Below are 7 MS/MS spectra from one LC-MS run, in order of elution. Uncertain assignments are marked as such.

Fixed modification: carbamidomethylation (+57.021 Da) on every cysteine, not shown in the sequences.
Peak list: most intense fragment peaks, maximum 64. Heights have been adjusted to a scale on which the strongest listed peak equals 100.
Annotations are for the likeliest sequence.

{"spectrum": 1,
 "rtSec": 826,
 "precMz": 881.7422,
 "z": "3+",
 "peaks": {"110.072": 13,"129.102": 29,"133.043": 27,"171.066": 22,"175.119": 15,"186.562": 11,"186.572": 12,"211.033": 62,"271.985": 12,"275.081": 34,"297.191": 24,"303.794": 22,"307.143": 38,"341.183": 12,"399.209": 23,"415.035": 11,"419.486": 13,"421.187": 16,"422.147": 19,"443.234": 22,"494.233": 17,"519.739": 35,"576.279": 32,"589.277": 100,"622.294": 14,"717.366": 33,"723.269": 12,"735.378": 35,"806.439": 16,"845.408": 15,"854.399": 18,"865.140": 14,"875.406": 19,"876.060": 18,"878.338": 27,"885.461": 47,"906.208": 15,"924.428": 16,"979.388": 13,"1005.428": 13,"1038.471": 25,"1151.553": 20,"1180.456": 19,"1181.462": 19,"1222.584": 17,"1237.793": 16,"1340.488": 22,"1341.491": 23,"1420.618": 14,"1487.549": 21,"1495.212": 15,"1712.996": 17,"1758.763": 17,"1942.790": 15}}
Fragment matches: 589.277 [y5], 885.461 [y8], 307.143 [y2], 519.739 [b9++], 717.366 [y6], 576.279 [b10++], 129.102 [y1-H2O], 133.043 [C(cam) immonium], 1038.471 [b9], 297.191 [internal-PAK], 399.209 [b3], 443.234 [y8++], 1151.553 [b10], 876.060 [prec-NH3+++], 1222.584 [b11], 924.428 [b8], 421.187 [y3]
Proposed sequence: NQRPNQGENLASSCSN(+0.98)PAKPANCK - uncertain, 55%; or NQRPNQGENLASSCSNPAKPANCK with an M+1 precursor - outside chance, 30%
Either deamidation, or the instrument picked a heavier isotope.

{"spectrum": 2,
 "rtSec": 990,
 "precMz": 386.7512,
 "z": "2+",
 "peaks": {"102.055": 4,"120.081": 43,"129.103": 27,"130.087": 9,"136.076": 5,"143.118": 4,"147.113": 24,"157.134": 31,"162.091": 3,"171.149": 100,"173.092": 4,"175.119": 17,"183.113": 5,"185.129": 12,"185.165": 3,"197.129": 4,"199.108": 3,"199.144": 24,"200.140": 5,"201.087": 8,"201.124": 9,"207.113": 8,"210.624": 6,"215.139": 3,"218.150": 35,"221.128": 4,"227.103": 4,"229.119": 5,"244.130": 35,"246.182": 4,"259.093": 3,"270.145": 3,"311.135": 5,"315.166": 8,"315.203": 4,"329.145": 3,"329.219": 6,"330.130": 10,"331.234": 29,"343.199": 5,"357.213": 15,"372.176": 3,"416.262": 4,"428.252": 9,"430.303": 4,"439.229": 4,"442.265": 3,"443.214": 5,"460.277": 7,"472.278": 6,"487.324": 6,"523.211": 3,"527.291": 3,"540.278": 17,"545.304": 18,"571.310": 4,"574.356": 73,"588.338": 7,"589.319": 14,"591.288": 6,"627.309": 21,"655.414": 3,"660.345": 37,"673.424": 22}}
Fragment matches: 171.149 [a2], 574.356 [y6], 218.150 [y2], 244.130 [internal-VSG], 157.134 [internal-IA-CO], 331.234 [y3], 129.103 [y1-H2O], 147.113 [y1], 199.144 [b2], 673.424 [y7], 357.213 [internal-SGVI], 185.129 [internal-IA], 201.124 [y2-NH3], 130.087 [y1-NH3], 487.324 [y5], 343.199 [b4], 200.140 [y2-H2O], 315.203 [a4], 430.303 [y4], 655.414 [y7-H2O], 442.265 [b5]
Proposed sequence: VVSGVIAK - secure, 99%
Calculated monoisotopic mass: 771.4854 Da
Explained intensity: 58%
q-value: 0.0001
Specificity: one end was not made by the enzyme

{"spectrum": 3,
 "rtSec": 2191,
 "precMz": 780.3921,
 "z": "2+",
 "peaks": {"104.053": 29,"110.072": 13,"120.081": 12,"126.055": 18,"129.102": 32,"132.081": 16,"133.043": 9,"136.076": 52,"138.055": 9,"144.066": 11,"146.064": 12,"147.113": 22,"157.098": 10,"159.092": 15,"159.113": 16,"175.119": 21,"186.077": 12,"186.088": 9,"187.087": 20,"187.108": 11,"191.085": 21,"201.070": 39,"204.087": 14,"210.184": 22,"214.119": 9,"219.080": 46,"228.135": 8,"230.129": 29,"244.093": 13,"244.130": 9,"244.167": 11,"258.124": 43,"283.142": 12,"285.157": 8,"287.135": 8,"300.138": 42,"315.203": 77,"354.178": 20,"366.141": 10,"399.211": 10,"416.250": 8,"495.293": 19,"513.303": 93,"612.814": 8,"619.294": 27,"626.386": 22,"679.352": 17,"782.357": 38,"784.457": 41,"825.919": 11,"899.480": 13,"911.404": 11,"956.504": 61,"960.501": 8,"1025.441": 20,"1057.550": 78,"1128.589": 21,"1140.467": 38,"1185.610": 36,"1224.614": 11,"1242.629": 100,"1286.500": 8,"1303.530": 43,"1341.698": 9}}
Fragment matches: 1242.629 [y14], 513.303 [y5], 1057.550 [y11], 315.203 [y3], 956.504 [y10], 219.080 [b2], 300.138 [b3-H2O], 784.457 [y8], 201.070 [b2-H2O], 1185.610 [y13], 129.102 [y1-H2O], 104.053 [M immonium], 147.113 [y1], 626.386 [y6], 1128.589 [y12], 191.085 [a2], 495.293 [y5-H2O], 159.113 [internal-SV-CO], 899.480 [y9], 187.108 [internal-SV], 1224.614 [y14-H2O], 157.098 [internal-VG], 244.130 [internal-SVG], 214.119 [internal-VGG], 186.088 [internal-GGA], 1341.698 [y15], 287.135 [internal-GGAT], 612.814 [y14-H2O++], 416.250 [y4], 285.157 [internal-VGGA]
Proposed sequence: MSVGGATGDGTLPTPAK - secure, 99%
Calculated monoisotopic mass: 1558.7661 Da
Explained intensity: 59%
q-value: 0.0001
Specificity: one end was not made by the enzyme

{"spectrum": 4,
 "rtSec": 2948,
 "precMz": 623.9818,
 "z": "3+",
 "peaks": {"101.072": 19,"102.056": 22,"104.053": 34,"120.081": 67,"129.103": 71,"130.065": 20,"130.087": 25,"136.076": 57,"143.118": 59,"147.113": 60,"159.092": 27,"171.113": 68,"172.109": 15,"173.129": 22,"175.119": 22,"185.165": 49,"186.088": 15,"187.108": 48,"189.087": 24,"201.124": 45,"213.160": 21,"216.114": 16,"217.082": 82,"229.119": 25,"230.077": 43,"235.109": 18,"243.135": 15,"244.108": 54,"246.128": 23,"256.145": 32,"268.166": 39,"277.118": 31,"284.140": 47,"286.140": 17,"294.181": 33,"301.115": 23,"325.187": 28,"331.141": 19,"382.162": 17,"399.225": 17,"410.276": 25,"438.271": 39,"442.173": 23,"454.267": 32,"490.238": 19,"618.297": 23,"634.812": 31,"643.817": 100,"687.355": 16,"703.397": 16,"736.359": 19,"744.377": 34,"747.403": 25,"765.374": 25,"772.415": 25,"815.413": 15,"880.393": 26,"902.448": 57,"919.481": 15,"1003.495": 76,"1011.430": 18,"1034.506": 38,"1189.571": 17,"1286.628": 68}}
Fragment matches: 643.817 [y12++], 1003.495 [y10], 129.103 [y1-H2O], 171.113 [b2], 1286.628 [y12], 120.081 [F immonium], 147.113 [y1], 143.118 [a2], 902.448 [y9], 230.077 [internal-DGG], 744.377 [y7], 294.181 [y2], 634.812 [y12-H2O++], 159.092 [W immonium], 130.087 [y1-NH3], 618.297 [prec-NH3+++], 301.115 [internal-DGGA], 736.359 [y15++], 286.140 [internal-GLD], 399.225 [b4], 1189.571 [y11], 687.355 [y6], 815.413 [y8], 186.088 [internal-GGA]
Proposed sequence: IGLDGGAPWTSAGHANAFK - secure, 99%
Calculated monoisotopic mass: 1868.9169 Da
Explained intensity: 46%
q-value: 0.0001
Specificity: one end was not made by the enzyme

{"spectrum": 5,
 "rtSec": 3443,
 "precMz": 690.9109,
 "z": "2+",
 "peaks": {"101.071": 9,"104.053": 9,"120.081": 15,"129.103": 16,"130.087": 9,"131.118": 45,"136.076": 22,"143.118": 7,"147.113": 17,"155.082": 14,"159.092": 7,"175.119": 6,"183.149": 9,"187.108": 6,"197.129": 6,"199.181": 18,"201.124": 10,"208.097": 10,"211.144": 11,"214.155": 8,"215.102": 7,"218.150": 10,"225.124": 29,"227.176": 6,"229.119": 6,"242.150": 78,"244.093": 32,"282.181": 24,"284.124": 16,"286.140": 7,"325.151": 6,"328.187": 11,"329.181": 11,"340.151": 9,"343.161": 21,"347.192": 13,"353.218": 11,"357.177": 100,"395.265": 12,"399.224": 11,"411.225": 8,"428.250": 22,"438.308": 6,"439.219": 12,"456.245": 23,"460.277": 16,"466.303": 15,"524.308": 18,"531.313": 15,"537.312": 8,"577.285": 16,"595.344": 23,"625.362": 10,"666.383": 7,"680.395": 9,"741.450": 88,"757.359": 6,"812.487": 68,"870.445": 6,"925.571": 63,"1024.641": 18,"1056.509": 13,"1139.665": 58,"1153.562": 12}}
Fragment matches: 357.177 [b3], 741.450 [y7], 242.150 [b2], 812.487 [y8], 925.571 [y9], 1139.665 [y11], 244.093 [internal-QD], 225.124 [b2-NH3], 282.181 [internal-IAP], 456.245 [b4], 595.344 [internal-PLAIEA], 428.250 [a4], 343.161 [internal-QDV], 1024.641 [y10], 524.308 [internal-PLAIE], 147.113 [y1], 129.103 [y1-H2O], 460.277 [y4], 531.313 [y5], 347.192 [y3], 395.265 [internal-IAPL], 439.219 [b4-NH3], 211.144 [internal-PL], 329.181 [a3], 328.187 [internal-DVI], 399.224 [internal-DVIA], 353.218 [internal-APLA], 218.150 [y2], 201.124 [y2-NH3], 625.362 [y12-H2O++], 340.151 [b3-NH3], 101.071 [Q immonium], 183.149 [internal-PL-CO], 130.087 [y1-NH3], 214.155 [a2], 215.102 [internal-DV], 187.108 [internal-DV-CO]
Proposed sequence: IQDVIAPLAIEAK - secure, 99%
Calculated monoisotopic mass: 1379.8024 Da
Explained intensity: 75%
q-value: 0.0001
Specificity: one end was not made by the enzyme

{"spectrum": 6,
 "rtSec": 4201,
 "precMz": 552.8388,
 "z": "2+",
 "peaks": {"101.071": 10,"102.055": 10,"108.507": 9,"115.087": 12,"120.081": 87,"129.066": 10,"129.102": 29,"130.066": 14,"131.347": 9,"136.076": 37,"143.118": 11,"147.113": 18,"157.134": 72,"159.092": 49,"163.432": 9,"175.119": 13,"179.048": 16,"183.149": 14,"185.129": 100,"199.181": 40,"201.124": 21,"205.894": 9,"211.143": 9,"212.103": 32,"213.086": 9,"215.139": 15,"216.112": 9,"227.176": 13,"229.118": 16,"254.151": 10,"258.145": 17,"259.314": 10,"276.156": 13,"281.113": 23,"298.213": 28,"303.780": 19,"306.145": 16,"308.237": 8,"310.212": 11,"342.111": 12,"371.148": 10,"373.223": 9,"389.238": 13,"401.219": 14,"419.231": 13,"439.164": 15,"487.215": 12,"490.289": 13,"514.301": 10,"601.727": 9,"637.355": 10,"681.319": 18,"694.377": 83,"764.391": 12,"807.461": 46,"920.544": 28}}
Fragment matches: 185.129 [b2], 120.081 [F immonium], 694.377 [y6], 157.134 [a2], 807.461 [y7], 199.181 [internal-LL-CO], 129.102 [y1-H2O], 920.544 [y8], 298.213 [b3], 147.113 [y1], 258.145 [y2-H2O], 306.145 [internal-GFT], 215.139 [internal-TI], 227.176 [internal-LL], 490.289 [y4], 276.156 [y2], 419.231 [internal-LGFT], 389.238 [y3], 637.355 [y5], 102.055 [E immonium]
Proposed sequence: LALLGFTIEK - secure, 99%
Calculated monoisotopic mass: 1103.6590 Da
Explained intensity: 56%
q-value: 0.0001
Specificity: one end was not made by the enzyme

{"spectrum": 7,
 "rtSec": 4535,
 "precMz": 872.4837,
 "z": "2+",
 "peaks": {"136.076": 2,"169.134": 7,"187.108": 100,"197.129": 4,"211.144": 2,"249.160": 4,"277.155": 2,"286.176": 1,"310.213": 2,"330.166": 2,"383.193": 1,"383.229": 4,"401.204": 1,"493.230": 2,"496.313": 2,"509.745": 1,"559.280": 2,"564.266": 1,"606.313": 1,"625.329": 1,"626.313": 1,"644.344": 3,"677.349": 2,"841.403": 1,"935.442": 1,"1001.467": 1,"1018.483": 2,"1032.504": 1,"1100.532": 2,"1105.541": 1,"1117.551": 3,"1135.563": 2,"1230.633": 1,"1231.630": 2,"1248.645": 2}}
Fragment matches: 187.108 [y2], 169.134 [internal-PV-CO], 383.229 [y4], 197.129 [internal-PV], 249.160 [a2], 1117.551 [b11-H2O], 277.155 [b2], 211.144 [internal-LP], 1135.563 [b11], 330.166 [internal-ISE], 1018.483 [b10-H2O], 496.313 [y5], 1248.645 [b12], 136.076 [Y immonium], 310.213 [internal-LPV], 493.230 [b4], 1231.630 [b12-NH3], 677.349 [b6], 606.313 [b5], 1230.633 [b12-H2O], 286.176 [y3], 935.442 [b9], 401.204 [internal-SELA]
Proposed sequence: YISELAGNSTVILPVPA - secure, 99%
Calculated monoisotopic mass: 1742.9455 Da
Explained intensity: 89%
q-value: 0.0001
Specificity: one end was not made by the enzyme

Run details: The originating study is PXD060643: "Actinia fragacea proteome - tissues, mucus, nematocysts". Sample: Actinia fragacea. Conditions of this sample: extract: SDT buffer protein extract, trypsin digest. Protease for the digest: trypsin. Measured on Q Exactive HF (HCD).